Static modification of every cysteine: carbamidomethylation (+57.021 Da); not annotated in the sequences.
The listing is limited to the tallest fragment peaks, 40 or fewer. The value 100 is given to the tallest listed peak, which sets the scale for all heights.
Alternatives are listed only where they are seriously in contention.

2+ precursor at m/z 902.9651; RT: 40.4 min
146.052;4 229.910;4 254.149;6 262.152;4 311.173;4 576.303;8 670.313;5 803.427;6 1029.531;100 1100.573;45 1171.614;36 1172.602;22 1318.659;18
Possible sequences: {"GTLNTFAAPEQVSQVSR": "90%"}
Mods: none | Calculated monoisotopic mass: 1803.9115 Da | Share of listed intensity explained: 85% | Bond coverage: 7 of 16 | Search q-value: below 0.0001 | Protein match: Pantothenate synthetase (panC, A0A9R0P708) | Protein positions: 9-25 | Species: Amycolatopsis mediterranei | Residues whose order the peaks leave open: G1-T5, P9-E10, Q11-V12, S13-V15, S16-R17
Annotation:
ion	m/z
y2	262.152
y5	576.303
y7	803.427
y9	1029.531
y10	1100.573
y11	1171.614
y12	1318.659
b3-18	254.149

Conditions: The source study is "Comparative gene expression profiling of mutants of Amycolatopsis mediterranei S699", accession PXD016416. The sample is from Amycolatopsis mediterranei S699. Sample details: material: cells. The proteins underwent trypsin digestion. These spectra were measured on Q Exactive.